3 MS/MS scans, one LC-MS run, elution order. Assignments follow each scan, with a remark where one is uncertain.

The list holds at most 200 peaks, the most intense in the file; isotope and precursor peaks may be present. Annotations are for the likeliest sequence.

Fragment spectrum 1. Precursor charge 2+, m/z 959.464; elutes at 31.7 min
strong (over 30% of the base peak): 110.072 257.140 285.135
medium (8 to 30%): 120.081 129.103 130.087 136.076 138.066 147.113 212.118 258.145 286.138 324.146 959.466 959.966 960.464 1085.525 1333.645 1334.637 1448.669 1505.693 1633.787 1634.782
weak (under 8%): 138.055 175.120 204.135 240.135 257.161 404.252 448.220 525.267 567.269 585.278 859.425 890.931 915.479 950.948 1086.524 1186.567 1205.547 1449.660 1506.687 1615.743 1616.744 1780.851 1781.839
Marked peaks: 110.072 = imm(H) | 120.081 = imm(F) | 129.103 = y1-H2O | 130.087 = y1-NH3 | 136.076 = imm(Y) | 147.113 = y1 | 257.140 = a2 | 257.161 = y2-H2O | 258.145 = a2+i | 285.135 = b2 | 286.138 = b2+i | 324.146 = b3-H2O | 448.220 = int. FGKD | 525.267 = y4 | 567.269 = b5-H2O | 585.278 = b5 | 890.931 = y15^2 | 950.948 = prec-NH3^2 | 959.466 = prec^2 | 959.966 = prec^2+i | 960.464 = prec^2+2i | 1085.525 = y9 | 1086.524 = y9+i | 1186.567 = y10 | 1333.645 = y11 | 1334.637 = y11+i | 1448.669 = y12 | 1449.660 = y12+i | 1633.787 = y14 | 1634.782 = y14+i | 1780.851 = y15 | 1781.839 = y15+i
Peptide matches:
1) HFGKDFTPELQASYQK plus a sodium ion in place of a proton (+21.982 Da), site not determined (fairly confident)

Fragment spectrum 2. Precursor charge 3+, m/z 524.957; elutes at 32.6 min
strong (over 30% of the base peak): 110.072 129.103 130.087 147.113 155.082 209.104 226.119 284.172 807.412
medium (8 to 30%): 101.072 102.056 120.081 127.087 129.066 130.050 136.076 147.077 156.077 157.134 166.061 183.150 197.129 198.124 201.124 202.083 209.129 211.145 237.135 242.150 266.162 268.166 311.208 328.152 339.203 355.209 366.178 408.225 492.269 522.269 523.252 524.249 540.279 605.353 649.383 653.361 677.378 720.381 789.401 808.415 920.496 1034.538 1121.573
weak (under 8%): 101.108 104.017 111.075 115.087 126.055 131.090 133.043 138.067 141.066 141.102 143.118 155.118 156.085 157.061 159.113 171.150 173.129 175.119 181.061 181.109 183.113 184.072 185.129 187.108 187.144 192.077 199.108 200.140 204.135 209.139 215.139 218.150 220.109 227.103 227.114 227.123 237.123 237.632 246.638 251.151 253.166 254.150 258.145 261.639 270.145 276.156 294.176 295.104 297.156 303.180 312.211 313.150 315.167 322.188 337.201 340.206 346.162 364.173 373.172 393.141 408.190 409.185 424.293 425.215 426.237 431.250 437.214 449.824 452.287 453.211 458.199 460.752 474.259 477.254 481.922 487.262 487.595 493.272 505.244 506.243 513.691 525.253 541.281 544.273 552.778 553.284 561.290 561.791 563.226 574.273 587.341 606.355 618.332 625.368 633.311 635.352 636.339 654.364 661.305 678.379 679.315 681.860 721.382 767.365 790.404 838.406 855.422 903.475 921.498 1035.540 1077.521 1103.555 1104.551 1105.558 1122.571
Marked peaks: 101.108 = imm(K) | 110.072 = imm(H) | 111.075 = imm(H)+i | 129.103 = y1-H2O | 130.087 = y1-NH3 | 131.090 = y1-NH3+i | 147.113 = y1 | 183.150 = a2 | 211.145 = b2 | 226.119 = int. PGA | 227.123 = int. PGA+i | 242.150 = int. GAL | 246.638 = y4^2 | 266.162 = y2-H2O | 268.166 = b3 | 284.172 = y2 | 297.156 = int. LSN-H2O | 303.180 = y5^2 | 311.208 = a4 | 312.211 = a4+i | 315.167 = int. LSN | 322.188 = int. LHA | 337.201 = y3-H2O | 339.203 = b4 | 340.206 = b4+i | 346.162 = int. HAH | 355.209 = y3 | 366.178 = int. DLH | 424.293 = a5 | 426.237 = int. PGALS | 437.214 = int. DLHA | 452.287 = b5 | 453.211 = int. SDLH | 460.752 = y8^2 | 474.259 = y4-H2O | 487.262 = y14^3 | 487.595 = y14^3+i | 492.269 = y4 | 493.272 = y4+i | 540.279 = int. PGALSN | 541.281 = int. PGALSN+i | 552.778 = y10-NH3^2 | 553.284 = y10-NH3^2+i | 561.290 = y10^2 | 561.791 = y10^2+i | 605.353 = y5 | 606.355 = y5+i | 625.368 = a7 | 635.352 = b7-H2O | 636.339 = b7-NH3 | 653.361 = b7 | 654.364 = b7+i | 681.860 = y13^2 | 720.381 = y6 | 721.382 = y6+i | 789.401 = y7-H2O | 790.404 = y7-H2O+i | 807.412 = y7 | 808.415 = y7+i | 903.475 = y8-NH3 | 920.496 = y8 | 921.498 = y8+i | 1034.538 = y9 | 1035.540 = y9+i | 1103.555 = y10-H2O | 1104.551 = y10-NH3 | 1105.558 = y10-NH3+i | 1121.573 = y10 | 1122.571 = y10+i
Peptide matches:
1) LPGALSNLSDLHAHK (confident)
Modifications: none
Specificity: one end was not made by the enzyme

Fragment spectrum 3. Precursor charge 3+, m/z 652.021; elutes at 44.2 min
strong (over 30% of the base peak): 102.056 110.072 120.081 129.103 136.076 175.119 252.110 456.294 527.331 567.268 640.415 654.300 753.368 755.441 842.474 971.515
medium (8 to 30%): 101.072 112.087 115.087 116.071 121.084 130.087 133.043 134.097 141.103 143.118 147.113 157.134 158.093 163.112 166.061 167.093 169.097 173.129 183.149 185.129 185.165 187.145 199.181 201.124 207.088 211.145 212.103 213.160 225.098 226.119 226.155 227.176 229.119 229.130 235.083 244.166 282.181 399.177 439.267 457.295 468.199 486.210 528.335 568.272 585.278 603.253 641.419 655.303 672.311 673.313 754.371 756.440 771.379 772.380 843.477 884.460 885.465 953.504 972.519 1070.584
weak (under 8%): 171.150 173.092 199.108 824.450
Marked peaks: 102.056 = imm(E) | 110.072 = imm(H) | 112.087 = imm(R-NH3) | 120.081 = imm(F) | 121.084 = imm(F)+i | 141.103 = int. AP-CO | 157.134 = int. IA-CO | 158.093 = y1-NH3 | 169.097 = int. AP | 175.119 = y1 | 183.149 = int. PI-CO | 185.129 = int. IA | 185.165 = int. VL-CO | 201.124 = int. VE-CO | 211.145 = int. PI | 213.160 = int. VL | 229.119 = int. VE | 229.130 = y2-NH3 | 252.110 = b2 | 282.181 = int. IAP | 399.177 = b3 | 439.267 = y4-NH3 | 456.294 = y4 | 457.295 = y4+i | 468.199 = b4-H2O | 486.210 = b4 | 527.331 = y5 | 528.335 = y5+i | 567.268 = b5-H2O | 568.272 = b5-H2O+i | 585.278 = b5 | 640.415 = y6 | 641.419 = y6+i | 654.300 = b6-H2O | 655.303 = b6-H2O+i | 672.311 = b6 | 673.313 = b6+i | 753.368 = b7-H2O | 754.371 = b7-H2O+i | 755.441 = y7 | 756.440 = y7+i | 771.379 = b7 | 772.380 = b7+i | 842.474 = y8 | 843.477 = y8+i | 884.460 = b8 | 885.465 = b8+i | 953.504 = y9-H2O | 971.515 = y9 | 972.519 = y9+i | 1070.584 = y10
Peptide matches:
1) (cam)-GHFSVSVLVESDIAPIAR (leaning)

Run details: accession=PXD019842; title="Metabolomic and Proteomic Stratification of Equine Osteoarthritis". The sample derives from Equus caballus. Sample details: material: synovial fluid; extract: native (no depletion). Enzyme: trypsin. The experiment used Q Exactive as its mass spectrometer.